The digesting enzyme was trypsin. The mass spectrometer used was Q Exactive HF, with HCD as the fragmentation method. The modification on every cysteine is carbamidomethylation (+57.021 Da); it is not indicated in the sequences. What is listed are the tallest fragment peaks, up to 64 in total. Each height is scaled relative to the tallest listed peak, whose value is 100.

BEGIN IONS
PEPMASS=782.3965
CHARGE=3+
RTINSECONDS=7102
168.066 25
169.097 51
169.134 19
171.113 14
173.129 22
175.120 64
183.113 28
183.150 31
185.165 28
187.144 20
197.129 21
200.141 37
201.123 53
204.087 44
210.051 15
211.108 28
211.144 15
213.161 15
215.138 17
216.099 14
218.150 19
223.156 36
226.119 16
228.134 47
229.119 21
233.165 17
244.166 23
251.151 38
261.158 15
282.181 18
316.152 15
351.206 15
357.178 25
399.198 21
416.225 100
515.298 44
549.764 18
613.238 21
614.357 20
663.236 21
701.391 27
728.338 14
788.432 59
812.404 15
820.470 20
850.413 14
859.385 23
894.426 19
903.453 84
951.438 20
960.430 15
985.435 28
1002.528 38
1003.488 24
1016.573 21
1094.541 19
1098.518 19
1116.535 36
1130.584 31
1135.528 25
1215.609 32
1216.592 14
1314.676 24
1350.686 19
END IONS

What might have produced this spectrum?
#1 LHSGAFN(deam)STSLVQVDSSVVPSGR, probability 95%

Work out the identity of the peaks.
169.134	internal VP-28
173.129	internal SL-28
175.120	y1
183.113	internal SL-18
185.165	internal LV-28
197.129	internal VP
200.141	internal VQ-28
201.123	internal SL
213.161	internal LV
216.099	internal SGA
223.156	a2
228.134	internal VQ
251.151	b2
351.206	y7^2
399.198	y4-17
416.225	y4
515.298	y5
549.764	b11-18^2
614.357	y6
701.391	y7
728.338	b7
788.432	y8
903.453	y9
985.435	b10-18
1002.528	y10
1098.518	b11-18
1116.535	b11
1130.584	y11
1215.609	b12